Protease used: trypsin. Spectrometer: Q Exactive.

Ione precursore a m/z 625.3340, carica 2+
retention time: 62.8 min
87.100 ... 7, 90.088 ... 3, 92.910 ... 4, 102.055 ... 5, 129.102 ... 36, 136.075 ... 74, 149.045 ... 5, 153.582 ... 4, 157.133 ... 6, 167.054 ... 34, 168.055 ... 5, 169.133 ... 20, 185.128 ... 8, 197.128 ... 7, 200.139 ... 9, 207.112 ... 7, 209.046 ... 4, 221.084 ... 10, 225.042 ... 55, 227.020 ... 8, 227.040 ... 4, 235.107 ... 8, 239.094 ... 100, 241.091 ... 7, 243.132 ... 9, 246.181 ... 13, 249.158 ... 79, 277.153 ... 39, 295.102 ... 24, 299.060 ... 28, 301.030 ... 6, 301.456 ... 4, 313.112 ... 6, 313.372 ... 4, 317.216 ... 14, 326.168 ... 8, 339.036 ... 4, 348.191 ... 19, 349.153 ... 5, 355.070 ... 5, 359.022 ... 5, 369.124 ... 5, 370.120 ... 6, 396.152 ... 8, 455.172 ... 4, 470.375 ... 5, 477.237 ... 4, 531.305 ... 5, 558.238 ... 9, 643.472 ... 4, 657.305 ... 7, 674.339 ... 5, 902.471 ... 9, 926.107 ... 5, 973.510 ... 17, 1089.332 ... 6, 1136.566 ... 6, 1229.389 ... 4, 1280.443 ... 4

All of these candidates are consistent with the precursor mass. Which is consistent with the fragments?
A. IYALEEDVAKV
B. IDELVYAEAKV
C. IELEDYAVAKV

A, that is, IYALEEDVAKV. Counting the matched b and y ions gives 8 for A, 3 for B and 4 for C.

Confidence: almost certain
Peak annotations:
mz,ion
246.181,y2
317.216,y3
531.305,y5
902.471,y8
973.510,y9
1136.566,y10
277.153,b2
348.191,b3
249.158,a2
102.055,immonium E
136.075,immonium Y